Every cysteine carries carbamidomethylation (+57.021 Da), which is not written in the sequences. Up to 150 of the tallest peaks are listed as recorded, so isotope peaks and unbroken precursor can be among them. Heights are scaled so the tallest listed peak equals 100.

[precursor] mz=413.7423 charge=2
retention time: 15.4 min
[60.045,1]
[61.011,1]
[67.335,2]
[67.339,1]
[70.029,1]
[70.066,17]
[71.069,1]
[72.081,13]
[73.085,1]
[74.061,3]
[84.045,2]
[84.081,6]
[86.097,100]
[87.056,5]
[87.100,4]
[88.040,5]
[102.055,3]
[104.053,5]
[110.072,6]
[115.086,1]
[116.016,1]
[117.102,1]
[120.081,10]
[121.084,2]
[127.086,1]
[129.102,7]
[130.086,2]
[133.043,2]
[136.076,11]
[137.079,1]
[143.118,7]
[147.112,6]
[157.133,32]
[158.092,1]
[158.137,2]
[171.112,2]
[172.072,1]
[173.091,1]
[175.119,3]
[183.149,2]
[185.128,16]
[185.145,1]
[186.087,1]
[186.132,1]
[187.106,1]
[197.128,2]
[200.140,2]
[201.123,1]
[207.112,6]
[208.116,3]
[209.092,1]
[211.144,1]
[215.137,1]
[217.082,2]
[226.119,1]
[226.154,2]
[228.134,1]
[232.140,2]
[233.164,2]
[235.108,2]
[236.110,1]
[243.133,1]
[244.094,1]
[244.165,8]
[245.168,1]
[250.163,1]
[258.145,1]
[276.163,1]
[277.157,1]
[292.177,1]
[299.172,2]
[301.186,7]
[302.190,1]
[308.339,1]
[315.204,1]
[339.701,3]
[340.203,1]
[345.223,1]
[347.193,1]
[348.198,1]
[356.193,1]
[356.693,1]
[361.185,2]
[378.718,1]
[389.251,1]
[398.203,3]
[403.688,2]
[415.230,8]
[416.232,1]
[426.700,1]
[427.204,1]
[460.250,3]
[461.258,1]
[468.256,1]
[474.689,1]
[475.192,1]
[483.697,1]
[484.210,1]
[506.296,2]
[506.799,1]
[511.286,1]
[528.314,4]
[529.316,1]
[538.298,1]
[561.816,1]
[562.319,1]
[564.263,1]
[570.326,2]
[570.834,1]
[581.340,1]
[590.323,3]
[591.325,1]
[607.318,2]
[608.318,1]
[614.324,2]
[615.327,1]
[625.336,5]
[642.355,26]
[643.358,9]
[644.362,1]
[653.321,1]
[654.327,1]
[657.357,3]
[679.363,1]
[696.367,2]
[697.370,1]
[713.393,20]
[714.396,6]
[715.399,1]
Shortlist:
  LANINGPK (prob. 99%)
PTMs: none
Elemental formula: C36H63N11O11
Precursor mass error: -1.0 ppm
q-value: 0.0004
Protein match: T-complex protein 1 subunit delta (NEZAVI_LOCUS12387, A0A9P0MSY5)
Location: 225-232
Stretches of unproven order: I4-N5
Assignments: 147.112 y1+; 244.165 y2+; 301.186 y3+; 528.314 y5+; 642.355 y6+; 713.393 y7+; 185.128 b2+; 299.172 b3+; 129.102 y1-H2O+; 130.086 y1-NH3+; 226.154 y2-H2O+; 398.203 y4-NH3+; 511.286 y5-NH3+; 696.367 y7-NH3+; 157.133 a2+; 158.092 int. AN-CO; 172.072 int. NG; 186.087 int. AN; 200.140 int. NI-CO; 228.134 int. NI; 70.066 P immonium; 84.081 K-NH3 immonium; 86.097 L/I immonium; 87.056 N immonium; 71.069 P immonium M+1; 87.100 L/I immonium M+1; 158.137 a2+ M+1; 186.132 b2+ M+1; 245.168 y2+ M+1; 302.190 y3+ M+1; 529.316 y5+ M+1; 643.358 y6+ M+1; 644.362 y6+ M+2; 697.370 y7-NH3+ M+1; 714.396 y7+ M+1; 715.399 y7+ M+2

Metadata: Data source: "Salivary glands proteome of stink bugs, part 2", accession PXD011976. Source species: Nezara viridula. Sample details: material: salivary glands; sex and stage: mature female; extract: soluble protein extract, trypsin digest. The peptides result from digestion with trypsin. Spectra were acquired on Q Exactive Plus.